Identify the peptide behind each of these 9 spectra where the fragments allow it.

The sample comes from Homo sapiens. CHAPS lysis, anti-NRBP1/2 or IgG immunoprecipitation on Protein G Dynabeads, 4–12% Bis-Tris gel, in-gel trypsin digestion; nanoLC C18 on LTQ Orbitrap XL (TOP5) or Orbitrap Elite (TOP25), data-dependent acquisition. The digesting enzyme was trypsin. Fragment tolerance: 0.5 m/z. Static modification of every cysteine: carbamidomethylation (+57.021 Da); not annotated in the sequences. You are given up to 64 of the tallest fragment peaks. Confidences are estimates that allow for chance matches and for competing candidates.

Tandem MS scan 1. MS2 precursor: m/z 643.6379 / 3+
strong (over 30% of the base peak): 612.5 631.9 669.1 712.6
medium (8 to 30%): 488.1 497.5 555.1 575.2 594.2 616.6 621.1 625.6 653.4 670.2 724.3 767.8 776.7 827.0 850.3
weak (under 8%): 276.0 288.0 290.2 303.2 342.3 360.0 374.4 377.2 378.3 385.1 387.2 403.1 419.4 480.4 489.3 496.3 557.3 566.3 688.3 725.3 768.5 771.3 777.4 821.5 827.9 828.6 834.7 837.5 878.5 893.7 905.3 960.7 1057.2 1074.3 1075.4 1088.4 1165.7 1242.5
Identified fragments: 566.3 is y4, 653.4 is y5, 724.3 is y6, 837.5 is y7, 497.5 is y8 2+, 555.1 is y9 2+, 612.5 is y10 2+, 669.1 is y11 2+, 712.6 is y12 2+, 776.7 is y13 2+, 850.3 is y14 2+, 821.5 is b7, 360.0 is b3-H2O, 488.1 is b4-H2O, 575.2 is b5-H2O, 688.3 is b6-H2O, 594.2 is b10-H2O 2+, 767.8 is y13-H2O 2+ or y13-NH3 2+, 489.3 is b4-H2O M+1, 725.3 is y6 M+1
Ranked matches:
* ETM[+15.9949]QSLN[+0.9840]DRLASYLDR, 98%
Species: Homo sapiens | Order taken from the database: E1-T2, Y13-R16

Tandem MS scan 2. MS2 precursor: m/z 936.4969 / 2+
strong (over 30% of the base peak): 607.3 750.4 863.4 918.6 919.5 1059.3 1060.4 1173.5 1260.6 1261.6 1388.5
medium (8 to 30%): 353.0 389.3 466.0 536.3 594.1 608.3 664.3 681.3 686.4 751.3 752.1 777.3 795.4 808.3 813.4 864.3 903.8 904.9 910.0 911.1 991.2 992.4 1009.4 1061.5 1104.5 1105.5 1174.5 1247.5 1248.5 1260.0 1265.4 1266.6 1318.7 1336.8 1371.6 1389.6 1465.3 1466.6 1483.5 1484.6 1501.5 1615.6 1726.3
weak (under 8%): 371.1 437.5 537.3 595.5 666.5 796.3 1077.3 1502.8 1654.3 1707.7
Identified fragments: 389.3 is y4, 536.3 is y5, 607.3 is y6, 750.4 is y7, 863.4 is y8, 1059.3 is y10, 1173.5 is y11, 1260.6 is y12, 1388.5 is y13, 1501.5 is y14, 813.4 is b7, 1009.4 is b9, 1265.4 is b11, 1336.8 is b12, 1371.6 is y13-NH3, 1484.6 is y14-NH3, 353.0 is b3-H2O, 466.0 is b4-H2O, 594.1 is b5-H2O, 681.3 is b6-H2O, 795.4 is b7-H2O, 992.4 is b9-NH3, 1104.5 is b10-H2O, 1105.5 is b10-NH3, 1247.5 is b11-H2O, 1318.7 is b12-H2O, 1466.6 is b13-NH3, 1707.7 is b16-H2O, 537.3 is y5 M+1, 608.3 is y6 M+1, 751.3 is y7 M+1, 864.3 is y8 M+1, 1060.4 is y10 M+1, 1174.5 is y11 M+1, 1248.5 is b11-H2O M+1, 1261.6 is y12 M+1, 1389.6 is y13 M+1
Ranked matches:
* EQLLQSNPVLE[+14.0157]AFGNAK, 90%
Order taken from the database: E1-L3, P8-V9, G14-K17

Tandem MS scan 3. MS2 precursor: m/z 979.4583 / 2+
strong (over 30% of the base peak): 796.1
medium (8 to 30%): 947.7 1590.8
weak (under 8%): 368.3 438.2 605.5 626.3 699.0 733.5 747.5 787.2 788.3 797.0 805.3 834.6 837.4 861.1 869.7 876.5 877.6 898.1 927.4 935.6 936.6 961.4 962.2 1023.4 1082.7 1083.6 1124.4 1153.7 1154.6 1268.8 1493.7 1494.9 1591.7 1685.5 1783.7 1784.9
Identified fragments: 605.5 is y4, 733.5 is y5, 834.6 is y6, 935.6 is y7, 1082.7 is y8, 1153.7 is y9, 1268.8 is y10, 1493.7 is y12, 1590.8 is y13, 796.1 is y13 2+, 869.7 is y14 2+, 805.3 is b7, 876.5 is b8, 1023.4 is b9, 1783.7 is b15, 877.6 is b8 M+1, 936.6 is y7 M+1, 1083.6 is y8 M+1, 1154.6 is y9 M+1, 1494.9 is y12 M+1, 1591.7 is y13 M+1, 1784.9 is b15 M+1
Ranked matches:
* YGM[+15.9949]PPQDAFTTQW[+31.9898]LVR, 85%
Species: Homo sapiens | Order taken from the database: Y1-G2, P5-Q6, W13-V15

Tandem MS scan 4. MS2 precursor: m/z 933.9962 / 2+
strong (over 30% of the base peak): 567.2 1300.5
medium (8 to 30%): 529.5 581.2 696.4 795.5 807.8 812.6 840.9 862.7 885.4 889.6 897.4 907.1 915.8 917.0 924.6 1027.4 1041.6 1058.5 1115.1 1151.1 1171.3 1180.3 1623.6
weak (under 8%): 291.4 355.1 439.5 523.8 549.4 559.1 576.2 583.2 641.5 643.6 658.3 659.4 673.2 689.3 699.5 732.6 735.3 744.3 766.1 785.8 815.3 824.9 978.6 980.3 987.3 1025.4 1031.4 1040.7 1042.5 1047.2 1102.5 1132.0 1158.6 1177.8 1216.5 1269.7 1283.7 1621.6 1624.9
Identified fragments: no assignments
Ranked matches: unassigned

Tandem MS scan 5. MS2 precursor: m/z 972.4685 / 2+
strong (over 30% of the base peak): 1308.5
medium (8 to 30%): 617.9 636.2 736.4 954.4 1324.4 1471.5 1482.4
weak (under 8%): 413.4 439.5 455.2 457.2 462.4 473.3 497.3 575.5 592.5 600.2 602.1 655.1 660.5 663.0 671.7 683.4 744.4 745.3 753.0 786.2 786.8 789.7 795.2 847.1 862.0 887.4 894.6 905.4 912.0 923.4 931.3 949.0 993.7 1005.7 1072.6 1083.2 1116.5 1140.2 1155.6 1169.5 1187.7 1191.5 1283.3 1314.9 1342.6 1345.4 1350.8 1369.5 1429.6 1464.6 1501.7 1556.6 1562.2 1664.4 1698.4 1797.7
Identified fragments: 1308.5 is y12, 1471.5 is y13, 736.4 is y13 2+, 786.8 is y14 2+, 636.2 is b5, 1369.5 is b12, 1482.4 is b13, 1797.7 is b16, 455.2 is b4-H2O, 617.9 is b5-H2O, 786.2 is b7-H2O, 1464.6 is b13-H2O
Ranked matches:
* [+42.0106]-TDITYPAGFM[+15.9949]DVISIDK, 80%

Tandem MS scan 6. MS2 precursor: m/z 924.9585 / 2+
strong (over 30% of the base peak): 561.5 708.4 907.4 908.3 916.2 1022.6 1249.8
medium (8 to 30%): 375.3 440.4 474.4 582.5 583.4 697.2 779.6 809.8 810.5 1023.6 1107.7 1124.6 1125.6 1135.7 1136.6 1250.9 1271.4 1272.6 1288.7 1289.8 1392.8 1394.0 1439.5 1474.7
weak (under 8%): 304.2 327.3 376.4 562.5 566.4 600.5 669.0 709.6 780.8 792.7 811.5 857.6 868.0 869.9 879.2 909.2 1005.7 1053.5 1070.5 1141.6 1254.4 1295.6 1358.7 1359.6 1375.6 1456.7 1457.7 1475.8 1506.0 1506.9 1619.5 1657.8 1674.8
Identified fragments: 304.2 is y2, 375.3 is y3, 474.4 is y4, 561.5 is y5, 708.4 is y6, 779.6 is y7, 907.4 is y8, 1022.6 is y9, 1135.7 is y10, 1249.8 is y11, 1392.8 is y12, 1506.0 is y13, 600.5 is b5, 1070.5 is b9, 1141.6 is b10, 1288.7 is b11, 1474.7 is b13, 1674.8 is b15, 327.3 is b3-NH3, 440.4 is b4-NH3, 582.5 is b5-H2O, 583.4 is b5-NH3, 1053.5 is b9-NH3, 1124.6 is b10-NH3, 1358.7 is b12-NH3, 1456.7 is b13-H2O, 1457.7 is b13-NH3, 1657.8 is b15-NH3, 697.2 is y12 2+ or b6-NH3, 810.5 is b7-NH3 or y14 2+, 916.2 is parent-H2O 2+, 376.4 is y3 M+1, 562.5 is y5 M+1, 709.6 is y6 M+1, 908.3 is y8 M+1, 1023.6 is y9 M+1, 1125.6 is b10-NH3 M+1, 1136.6 is y10 M+1, 1250.9 is y11 M+1, 1289.8 is b11 M+1, 1359.6 is b12-NH3 M+1, 1475.8 is b13 M+1, 1506.9 is y13 M+1
Ranked matches:
* QTNLE[+14.0157]NLDQAFSVAER, 90%
Species: Homo sapiens | Order taken from the database: Q1-N3

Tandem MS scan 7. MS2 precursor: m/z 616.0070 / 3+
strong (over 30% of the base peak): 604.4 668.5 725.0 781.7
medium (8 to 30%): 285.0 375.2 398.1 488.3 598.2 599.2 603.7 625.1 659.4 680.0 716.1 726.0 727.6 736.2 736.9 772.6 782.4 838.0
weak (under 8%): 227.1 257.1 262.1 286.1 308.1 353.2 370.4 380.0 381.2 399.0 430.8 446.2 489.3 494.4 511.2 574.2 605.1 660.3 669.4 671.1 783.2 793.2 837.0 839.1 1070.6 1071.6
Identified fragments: 262.1 is y2, 375.2 is y3, 488.3 is y4, 574.2 is y9 2+, 625.1 is y10 2+, 668.5 is y11 2+, 725.0 is y12 2+, 781.7 is y13 2+, 838.0 is y14 2+, 285.0 is b3, 398.1 is b4, 511.2 is b5, 598.2 is b6, 680.0 is b12 2+, 736.2 is b13 2+, 659.4 is y11-H2O 2+, 772.6 is y13-H2O 2+, 381.2 is b4-NH3, 257.1 is a3, 489.3 is y4 M+1
Ranked matches:
* GNIIISTPEKW[+3.9949]DILSR, 85%
Species: Homo sapiens | Order taken from the database: G1-N2, P8-D12, S15-R16

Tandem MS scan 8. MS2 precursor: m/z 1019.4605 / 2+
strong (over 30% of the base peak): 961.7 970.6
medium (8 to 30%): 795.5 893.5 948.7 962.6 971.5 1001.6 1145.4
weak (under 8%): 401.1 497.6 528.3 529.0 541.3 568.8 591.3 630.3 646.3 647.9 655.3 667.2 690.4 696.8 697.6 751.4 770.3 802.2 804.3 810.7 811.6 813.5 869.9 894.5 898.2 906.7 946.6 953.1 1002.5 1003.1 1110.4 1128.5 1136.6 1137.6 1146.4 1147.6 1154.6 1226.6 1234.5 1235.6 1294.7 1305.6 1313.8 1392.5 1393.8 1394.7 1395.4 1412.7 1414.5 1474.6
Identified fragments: 893.5 is y7, 1234.5 is y10, 1392.5 is y12, 696.8 is y12 2+, 646.3 is b6, 804.3 is b8, 1145.4 is b11, 795.5 is y7-H3PO4, 1136.6 is y10-H3PO4, 1294.7 is y12-H3PO4, 970.6 is parent-H3PO4 2+, 894.5 is y7 M+1, 1146.4 is b11 M+1, 1235.6 is y10 M+1
Ranked matches:
* NSTDLDSAPEDPTS[+79.9663]PKRK, 90%
* NSTDLDSAPEDPT[+79.9663]SPKRK, 5%
Species: Homo sapiens | Order taken from the database: N1-D6, S7-A8, P9-D11, P12-K18

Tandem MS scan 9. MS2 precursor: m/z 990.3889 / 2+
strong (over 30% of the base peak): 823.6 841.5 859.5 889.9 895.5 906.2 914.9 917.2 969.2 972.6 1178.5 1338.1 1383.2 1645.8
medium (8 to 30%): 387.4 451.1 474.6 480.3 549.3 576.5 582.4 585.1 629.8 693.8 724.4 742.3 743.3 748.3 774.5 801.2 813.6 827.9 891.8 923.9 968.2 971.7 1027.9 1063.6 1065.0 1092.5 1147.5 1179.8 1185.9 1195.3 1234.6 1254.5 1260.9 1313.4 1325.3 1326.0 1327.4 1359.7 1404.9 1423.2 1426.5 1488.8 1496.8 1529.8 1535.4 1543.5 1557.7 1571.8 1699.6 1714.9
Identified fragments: 451.1 is y4, 917.2 is y8, 1147.5 is y10, 1234.6 is y11, 387.4 is b3, 1178.5 is b10, 1325.3 is b11, 1699.6 is b15, 923.9 is b16 2+, 585.1 is b5-H2O
Ranked matches:
* KEESEE[+14.0157]SDDDM[+15.9949]GFGLFD, 55%
* KEESE[+14.0157]ESDDDM[+15.9949]GFGLFD, 15%
* KEE[+14.0157]SEESDDDM[+15.9949]GFGLFD, 10%
* KE[+14.0157]ESEESDDDM[+15.9949]GFGLFD, 10%